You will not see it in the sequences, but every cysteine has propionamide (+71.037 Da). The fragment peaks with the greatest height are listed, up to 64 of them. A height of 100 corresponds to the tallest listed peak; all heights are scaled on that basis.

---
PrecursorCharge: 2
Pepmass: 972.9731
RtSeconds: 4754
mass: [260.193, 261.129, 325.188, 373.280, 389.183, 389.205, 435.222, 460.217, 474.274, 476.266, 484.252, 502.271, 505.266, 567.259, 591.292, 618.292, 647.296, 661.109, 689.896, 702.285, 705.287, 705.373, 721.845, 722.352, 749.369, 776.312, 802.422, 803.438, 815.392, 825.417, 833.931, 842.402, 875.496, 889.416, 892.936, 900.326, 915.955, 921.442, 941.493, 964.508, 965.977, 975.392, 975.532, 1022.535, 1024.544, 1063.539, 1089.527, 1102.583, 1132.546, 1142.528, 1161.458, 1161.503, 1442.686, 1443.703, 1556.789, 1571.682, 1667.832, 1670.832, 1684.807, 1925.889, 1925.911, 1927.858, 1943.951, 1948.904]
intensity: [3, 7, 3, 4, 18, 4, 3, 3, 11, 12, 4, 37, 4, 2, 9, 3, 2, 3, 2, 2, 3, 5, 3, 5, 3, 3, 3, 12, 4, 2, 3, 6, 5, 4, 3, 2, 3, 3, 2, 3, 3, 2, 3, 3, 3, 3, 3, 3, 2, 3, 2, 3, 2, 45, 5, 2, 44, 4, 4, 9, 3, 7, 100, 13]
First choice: LM(+15.99)QIPDEEGIVIDGFPR
P(correct): 0.90
Theoretical neutral mass: 1943.9663 Da | Error: -17.8 ppm | Share of listed intensity explained: 46% | Cleavages seen: 7 of 16 | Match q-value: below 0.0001 | From protein: Adenylate kinase isoenzyme 5 (AK5, Q9Y6K8) | Protein positions: 206-222 | Measured neutral mass: 1943.932 Da | Order taken from the database: L1-M2, P5-E7, E8-I10, V11-I12, G14-R17
Interpreted peaks:
y4	476.27
y5	591.29
y7	803.44
y10	1102.58
y13	1443.70
y13 2+	722.35
y14	1556.79
b2	261.13
b3	389.18
b4	502.27
b10	1142.53
y15-NH3	1667.83
y15-H2O 2+	833.93
b3-CH4SO	325.19
b4-H2O	484.25
a4	474.27

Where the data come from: The sample is from Homo sapiens. Recorded for this sample: material: cerebral cortex; clinical group: chronic traumatic encephalopathy; extract: sarkosyl-insoluble fraction. Peptides were produced with trypsin as the protease. MS used: timsTOF Pro.